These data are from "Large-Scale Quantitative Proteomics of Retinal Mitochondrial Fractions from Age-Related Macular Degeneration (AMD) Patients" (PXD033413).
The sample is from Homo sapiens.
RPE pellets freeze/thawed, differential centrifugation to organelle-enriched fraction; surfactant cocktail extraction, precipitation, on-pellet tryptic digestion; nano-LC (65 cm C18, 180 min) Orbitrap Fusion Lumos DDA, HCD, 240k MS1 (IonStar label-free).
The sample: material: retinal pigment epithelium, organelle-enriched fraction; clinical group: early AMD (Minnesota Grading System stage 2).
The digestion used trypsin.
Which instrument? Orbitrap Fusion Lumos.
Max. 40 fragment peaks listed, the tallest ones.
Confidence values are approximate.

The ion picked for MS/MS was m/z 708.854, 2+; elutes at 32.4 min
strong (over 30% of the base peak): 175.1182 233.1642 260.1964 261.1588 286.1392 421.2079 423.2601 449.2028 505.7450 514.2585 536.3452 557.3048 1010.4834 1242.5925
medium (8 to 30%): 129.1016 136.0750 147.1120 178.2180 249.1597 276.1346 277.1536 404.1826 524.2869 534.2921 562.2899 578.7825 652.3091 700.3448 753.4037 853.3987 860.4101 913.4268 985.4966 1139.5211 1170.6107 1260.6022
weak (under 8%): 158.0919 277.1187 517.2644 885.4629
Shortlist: {"IFEPC(+57.02)GRPAVDR": "90%"}
Monoisotopic mass: 1415.6980 Da; Matched intensity: 59%; Species: Homo sapiens; Observed mass: 1415.693 Da; Order not shown by the fragments: P4-R7, P8-D11
What each peak is: 175.1182 [y1], 557.3048 [y5], 514.2585 [y9++], 578.7825 [y10++], 652.3091 [y11++], 261.1588 [b2], 860.4101 [b7], 1242.5925 [b11], 158.0919 [y1-NH3], 753.4037 [y7-NH3], 913.4268 [y8-NH3], 1139.5211 [y10-NH3], 1010.4834 [b9-H2O], 505.7450 [b9-H2O++], 233.1642 [a2], 700.3448 [precursor-NH3++], 277.1187 [int(FE)], 286.1392 [int(AVD)]